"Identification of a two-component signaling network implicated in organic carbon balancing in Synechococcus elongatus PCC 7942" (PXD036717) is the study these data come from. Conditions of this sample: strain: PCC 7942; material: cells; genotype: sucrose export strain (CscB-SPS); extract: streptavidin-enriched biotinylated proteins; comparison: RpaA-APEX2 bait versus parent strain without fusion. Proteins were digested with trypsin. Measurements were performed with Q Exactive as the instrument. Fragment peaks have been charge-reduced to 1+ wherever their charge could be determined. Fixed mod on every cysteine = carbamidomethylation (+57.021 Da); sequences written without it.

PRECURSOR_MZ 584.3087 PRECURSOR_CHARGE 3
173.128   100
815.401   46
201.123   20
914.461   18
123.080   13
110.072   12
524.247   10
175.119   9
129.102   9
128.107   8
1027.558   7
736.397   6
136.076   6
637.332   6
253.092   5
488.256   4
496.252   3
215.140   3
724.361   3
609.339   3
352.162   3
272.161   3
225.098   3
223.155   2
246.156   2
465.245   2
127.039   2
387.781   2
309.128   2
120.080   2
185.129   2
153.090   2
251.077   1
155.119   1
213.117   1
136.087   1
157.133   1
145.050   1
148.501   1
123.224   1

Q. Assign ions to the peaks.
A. 175.119 = y1 | 246.156 = y2 | 488.256 = y4 | 815.401 = y7 | 914.461 = y8 | 1027.558 = y9 | 201.123 = b2 | 272.161 = b3 | 724.361 = b7 | 173.128 = a2 | 225.098 = int(DH-CO) | 253.092 = int(DH) | 352.162 = int(VDH) | 465.245 = int(VDHI) | 110.072 = imm. H

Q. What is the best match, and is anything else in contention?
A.
- TVATVDHIVPTENQAR | very high, 99%